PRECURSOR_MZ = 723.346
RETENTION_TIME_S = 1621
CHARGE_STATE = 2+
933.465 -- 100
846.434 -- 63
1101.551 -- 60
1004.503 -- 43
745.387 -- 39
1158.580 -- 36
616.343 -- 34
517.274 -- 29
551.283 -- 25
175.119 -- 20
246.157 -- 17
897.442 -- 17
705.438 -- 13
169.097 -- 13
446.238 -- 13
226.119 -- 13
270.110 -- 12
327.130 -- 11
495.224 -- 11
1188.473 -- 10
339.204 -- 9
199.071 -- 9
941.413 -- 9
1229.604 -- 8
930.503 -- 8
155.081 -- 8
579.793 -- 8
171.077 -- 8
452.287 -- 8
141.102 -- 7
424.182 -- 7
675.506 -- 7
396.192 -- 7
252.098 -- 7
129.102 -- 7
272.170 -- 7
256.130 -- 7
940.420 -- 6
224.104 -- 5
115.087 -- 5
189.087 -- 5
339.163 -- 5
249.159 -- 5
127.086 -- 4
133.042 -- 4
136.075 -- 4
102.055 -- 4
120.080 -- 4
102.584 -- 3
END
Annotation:
y9+: 933.47
y8+: 846.43
y11+: 1101.55
y10+: 1004.50
y7+: 745.39
y12+: 1158.58
y6+: 616.34
y5+: 517.27
y11++: 551.28
y1+: 175.12
y2+: 246.16
int. PA: 169.10
y4+: 446.24
int. AGP: 226.12
b3-H2O+: 270.11
b4-H2O+: 327.13
b6-H2O+: 495.22
b2-H2O+: 199.07
y13+: 1229.60
int. GP: 155.08
y12++: 579.79
int. PA-CO: 141.10
b5-H2O+: 424.18
int. PAS: 256.13
a2+: 189.09
int. GP-CO: 127.09
a1+: 102.06
Suggested sequence: ESAGPASTEVAAEAR, probability 99%
Formula: C58H96N18O25
Intensity explained: 79%
Bonds covered: 12 of 14
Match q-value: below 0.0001
Taxon: Toxoplasma gondii

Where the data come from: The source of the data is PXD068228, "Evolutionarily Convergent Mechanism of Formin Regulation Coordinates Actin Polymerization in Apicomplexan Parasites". Organism: Toxoplasma gondii ME49. Conditions of this sample: strain: ME49; extract: in-gel tryptic digest. Digestion protease: trypsin. Tandem mass spectra were obtained on Orbitrap Eclipse.